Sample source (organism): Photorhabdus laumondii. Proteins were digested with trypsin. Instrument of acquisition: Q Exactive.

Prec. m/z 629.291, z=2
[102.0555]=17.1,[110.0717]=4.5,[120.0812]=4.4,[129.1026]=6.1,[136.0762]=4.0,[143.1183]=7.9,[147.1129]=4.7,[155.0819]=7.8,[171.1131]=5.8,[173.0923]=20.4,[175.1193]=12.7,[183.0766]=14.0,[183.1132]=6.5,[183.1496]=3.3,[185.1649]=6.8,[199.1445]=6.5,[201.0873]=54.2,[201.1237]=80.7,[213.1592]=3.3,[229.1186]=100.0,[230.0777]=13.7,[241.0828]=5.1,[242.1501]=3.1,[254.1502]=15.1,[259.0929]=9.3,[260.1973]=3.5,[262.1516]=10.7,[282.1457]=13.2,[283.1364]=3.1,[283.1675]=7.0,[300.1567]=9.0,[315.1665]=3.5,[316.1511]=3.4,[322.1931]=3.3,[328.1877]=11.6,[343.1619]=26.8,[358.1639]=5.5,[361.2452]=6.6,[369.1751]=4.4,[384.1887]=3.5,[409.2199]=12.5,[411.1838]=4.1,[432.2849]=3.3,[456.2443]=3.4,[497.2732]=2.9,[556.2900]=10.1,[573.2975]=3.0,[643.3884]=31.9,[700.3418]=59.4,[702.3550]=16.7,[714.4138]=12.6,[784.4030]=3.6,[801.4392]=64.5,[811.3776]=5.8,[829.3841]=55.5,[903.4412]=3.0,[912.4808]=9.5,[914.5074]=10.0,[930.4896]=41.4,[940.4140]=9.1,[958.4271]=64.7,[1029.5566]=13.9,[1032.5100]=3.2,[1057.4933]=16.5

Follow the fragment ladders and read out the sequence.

The 2+ precursor ion, m/z 629.291, has neutral mass 1256.567 Da.

y-ion series, C-terminus onward, starting at 19.018 (water plus a proton):
y1 175.1193: +156.1015 = R
y2 262.1516: +87.0323 = S
y3 409.2199: +147.0683 = F
y4 556.2900: +147.0701 = F
y6 700.3418: +144.0518 = perhaps G + S (order unknown)
y7 829.3841: +129.0423 = E
y8 958.4271: +129.0430 = E
y9 1057.4933: +99.0662 = V
Whole peptide (MH+) minus the last y ion: 200.08 = perhaps A + E (order unknown)

The b ladder begins at 1.007 (a proton) and is read from the N-terminus:
b2 201.0873: +200.0800 = perhaps A + E (order unknown)
b3 300.1567: +99.0694 = V

Reading, N- to C-terminus: [200.0800 Da]VEE[144.0518 Da]FFSR (unresolved stretches are given as masses).

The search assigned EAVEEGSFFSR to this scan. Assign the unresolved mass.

200.0800: EA, 200.080 by calculation
144.0518: GS, 144.053 by calculation
The whole peptide comes to 1256.567 Da, against 1256.567 measured.

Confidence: near certain, 99%
What each peak is: {"175.1193": "y1", "262.1516": "y2", "409.2199": "y3", "556.2900": "y4", "700.3418": "y6", "829.3841": "y7", "958.4271": "y8", "1057.4933": "y9", "201.0873": "b2", "300.1567": "b3", "811.3776": "y7-H2O", "940.4140": "y8-H2O", "183.0766": "b2-H2O", "282.1457": "b3-H2O", "411.1838": "b4-H2O", "102.0555": "a1", "173.0923": "a2", "358.1639": "int. VEE", "120.0812": "Imm-F"}
Probably co-isolated: DLVESAPNATLK, 2+, precursor 629.34. Ions: y1 147.1129, b2 229.1186, y2 260.1973, b3 328.1877, y3 361.2452, y4 432.2849, y7 714.4138, y8 801.4392, y9 930.4896, y10 1029.5566